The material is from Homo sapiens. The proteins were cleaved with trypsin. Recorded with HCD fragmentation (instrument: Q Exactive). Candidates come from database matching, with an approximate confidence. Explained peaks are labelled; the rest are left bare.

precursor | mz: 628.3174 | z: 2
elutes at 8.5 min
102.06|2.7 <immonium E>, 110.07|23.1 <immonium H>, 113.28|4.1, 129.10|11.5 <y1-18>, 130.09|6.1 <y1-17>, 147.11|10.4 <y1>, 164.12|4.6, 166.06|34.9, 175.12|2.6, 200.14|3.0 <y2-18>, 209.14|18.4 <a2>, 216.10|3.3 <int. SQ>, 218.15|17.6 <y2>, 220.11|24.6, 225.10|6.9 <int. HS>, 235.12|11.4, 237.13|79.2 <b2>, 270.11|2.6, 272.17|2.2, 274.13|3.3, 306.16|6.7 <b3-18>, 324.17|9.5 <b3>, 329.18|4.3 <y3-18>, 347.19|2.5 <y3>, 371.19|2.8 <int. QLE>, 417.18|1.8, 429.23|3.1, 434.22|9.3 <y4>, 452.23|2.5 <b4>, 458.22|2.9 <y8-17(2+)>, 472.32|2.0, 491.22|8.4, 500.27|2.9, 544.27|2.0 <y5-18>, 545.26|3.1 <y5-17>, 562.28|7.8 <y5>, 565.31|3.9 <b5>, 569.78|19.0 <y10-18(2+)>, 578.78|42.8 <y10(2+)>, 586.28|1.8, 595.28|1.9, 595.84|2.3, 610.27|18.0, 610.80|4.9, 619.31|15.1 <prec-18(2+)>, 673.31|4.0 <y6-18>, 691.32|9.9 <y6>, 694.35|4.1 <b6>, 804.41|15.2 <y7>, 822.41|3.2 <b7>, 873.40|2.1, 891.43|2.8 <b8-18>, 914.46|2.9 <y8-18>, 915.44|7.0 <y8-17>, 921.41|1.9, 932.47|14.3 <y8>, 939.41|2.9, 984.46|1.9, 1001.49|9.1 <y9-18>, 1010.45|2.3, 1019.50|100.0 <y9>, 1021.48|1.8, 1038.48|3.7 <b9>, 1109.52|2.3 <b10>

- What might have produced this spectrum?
  VHSQLEQSEAK, probability 0.99

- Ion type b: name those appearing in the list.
  b2, b3, b4, b5, b6, b7, b9 and b10.

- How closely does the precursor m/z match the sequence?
  The error is -0.1 ppm, given a calculated m/z of 628.3175.

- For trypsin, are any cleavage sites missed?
  No missed sites.